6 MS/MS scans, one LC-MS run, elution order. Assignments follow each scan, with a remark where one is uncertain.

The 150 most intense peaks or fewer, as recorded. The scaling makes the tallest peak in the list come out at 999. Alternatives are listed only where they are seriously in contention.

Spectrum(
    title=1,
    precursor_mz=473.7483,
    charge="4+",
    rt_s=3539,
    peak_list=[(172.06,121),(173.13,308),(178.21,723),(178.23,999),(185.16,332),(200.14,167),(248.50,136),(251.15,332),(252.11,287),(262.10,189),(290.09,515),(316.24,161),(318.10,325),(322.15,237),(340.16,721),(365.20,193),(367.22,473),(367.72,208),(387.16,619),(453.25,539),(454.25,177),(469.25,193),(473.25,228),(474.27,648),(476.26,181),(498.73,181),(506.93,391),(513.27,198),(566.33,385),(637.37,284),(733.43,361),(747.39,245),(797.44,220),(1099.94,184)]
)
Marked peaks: 340.16 -> b3+ | 453.25 -> b4+ | 566.33 -> b5+ | 637.37 -> b6+ | 506.93 -> b12+++ | 498.73 -> y8-NH3++ | 322.15 -> b3-H2O+ | 469.25 -> precursor-H2O++++ | 365.20 -> internal IHN | 454.25 -> b4+ iso1
Leading candidate: TTHLIAK(+114.04)EEMIHNLQ
Confidence: 90%

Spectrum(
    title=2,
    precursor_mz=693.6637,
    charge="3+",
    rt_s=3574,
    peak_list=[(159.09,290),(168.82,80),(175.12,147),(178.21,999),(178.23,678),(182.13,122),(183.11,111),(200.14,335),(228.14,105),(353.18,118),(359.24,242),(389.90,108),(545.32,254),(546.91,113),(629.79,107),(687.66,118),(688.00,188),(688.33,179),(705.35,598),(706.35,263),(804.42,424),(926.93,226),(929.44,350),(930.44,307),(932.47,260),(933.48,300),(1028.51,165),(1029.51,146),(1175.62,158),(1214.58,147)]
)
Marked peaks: 175.12 -> y1+ | 359.24 -> y3+ | 545.32 -> y4+ | 705.35 -> y5+ | 353.18 -> y5++ | 804.42 -> y6+ | 932.47 -> y7+ | 228.14 -> b2+ | 688.33 -> y5-NH3+ | 200.14 -> a2+ | 687.66 -> precursor-H2O+++ | 159.09 -> imm. W | 706.35 -> y5+ iso1 | 933.48 -> y7+ iso1
Leading candidate: QVTSAEEC(+57.02)K(+114.04)QVC(+57.02)WALR
Confidence: 90%

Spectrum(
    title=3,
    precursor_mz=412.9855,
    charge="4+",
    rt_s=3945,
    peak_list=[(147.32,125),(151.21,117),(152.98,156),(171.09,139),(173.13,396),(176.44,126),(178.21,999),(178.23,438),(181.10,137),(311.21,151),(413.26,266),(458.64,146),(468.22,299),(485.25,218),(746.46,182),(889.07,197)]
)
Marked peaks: 746.46 -> y5+ | 485.25 -> b4+ | 468.22 -> b4-NH3+
Leading candidate: KQNNFSLAMK(+114.04)LLK
Confidence: 45%
Competing matches: KQNNFSLAMKLLK(+114.04) (10%)
The site of the modification is ambiguous.

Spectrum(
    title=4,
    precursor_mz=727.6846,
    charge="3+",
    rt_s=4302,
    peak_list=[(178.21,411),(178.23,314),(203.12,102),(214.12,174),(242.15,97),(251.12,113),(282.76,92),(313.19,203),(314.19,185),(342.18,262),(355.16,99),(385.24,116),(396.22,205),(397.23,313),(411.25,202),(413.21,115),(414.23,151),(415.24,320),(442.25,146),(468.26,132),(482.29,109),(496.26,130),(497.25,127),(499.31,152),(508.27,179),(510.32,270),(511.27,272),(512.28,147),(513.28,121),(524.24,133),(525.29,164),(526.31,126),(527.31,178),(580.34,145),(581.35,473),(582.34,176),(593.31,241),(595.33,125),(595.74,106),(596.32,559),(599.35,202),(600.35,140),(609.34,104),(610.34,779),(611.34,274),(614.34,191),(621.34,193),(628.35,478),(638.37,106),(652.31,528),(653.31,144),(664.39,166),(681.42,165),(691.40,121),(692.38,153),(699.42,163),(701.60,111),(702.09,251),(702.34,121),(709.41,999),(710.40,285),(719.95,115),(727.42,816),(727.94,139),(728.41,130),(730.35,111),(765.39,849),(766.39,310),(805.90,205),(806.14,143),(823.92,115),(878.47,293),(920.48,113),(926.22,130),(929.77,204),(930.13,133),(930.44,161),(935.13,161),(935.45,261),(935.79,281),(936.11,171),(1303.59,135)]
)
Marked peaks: 524.24 -> y4+ | 652.31 -> y5+ | 765.39 -> y6+ | 878.47 -> y7+ | 730.35 -> b6+ | 595.74 -> b10++ | 1303.59 -> b11+ | 653.31 -> y5+ iso1 | 766.39 -> y6+ iso1
Leading candidate: GSSK(+114.04)QQSEEDLLLQDFSR
Confidence: 90%

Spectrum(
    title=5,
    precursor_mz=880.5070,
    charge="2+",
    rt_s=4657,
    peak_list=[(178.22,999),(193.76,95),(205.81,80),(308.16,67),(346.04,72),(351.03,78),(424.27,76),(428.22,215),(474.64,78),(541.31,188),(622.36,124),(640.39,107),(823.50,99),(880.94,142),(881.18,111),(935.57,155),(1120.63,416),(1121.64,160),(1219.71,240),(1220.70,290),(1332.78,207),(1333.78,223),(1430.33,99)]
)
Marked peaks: 622.36 -> y5+ | 935.57 -> y8+ | 1120.63 -> y10+ | 1219.71 -> y11+ | 1332.78 -> y12+ | 823.50 -> y14++ | 428.22 -> b3+ | 541.31 -> b4+ | 640.39 -> b5+ | 1121.64 -> y10+ iso1 | 1220.70 -> y11+ iso1 | 1333.78 -> y12+ iso1
Leading candidate: NAK(+114.04)LVGQSIIAYLQK
Confidence: 90%

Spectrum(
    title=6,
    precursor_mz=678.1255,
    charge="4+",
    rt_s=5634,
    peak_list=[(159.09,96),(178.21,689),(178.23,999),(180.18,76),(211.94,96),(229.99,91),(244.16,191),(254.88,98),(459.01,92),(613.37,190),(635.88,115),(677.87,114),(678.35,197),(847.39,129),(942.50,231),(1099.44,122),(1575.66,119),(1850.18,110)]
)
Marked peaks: 244.16 -> y2+ | 942.50 -> y8+ | 613.37 -> b5+
Leading candidate: TRLEILEK(+114.04)GLATSLQNDLQEVPK
Confidence: 60%

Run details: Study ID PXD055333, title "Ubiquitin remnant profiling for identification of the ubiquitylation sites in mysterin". This one is from Homo sapiens. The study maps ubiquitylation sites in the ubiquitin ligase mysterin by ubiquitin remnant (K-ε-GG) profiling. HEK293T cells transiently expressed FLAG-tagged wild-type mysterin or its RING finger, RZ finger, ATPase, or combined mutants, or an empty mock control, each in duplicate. Recorded for this sample: strain: HEK293T; material: cells; extract: K-ε-GG ubiquitin remnant peptide enrichment. The proteins had been digested by trypsin. Which instrument and fragmentation? Orbitrap Fusion Lumos and HCD.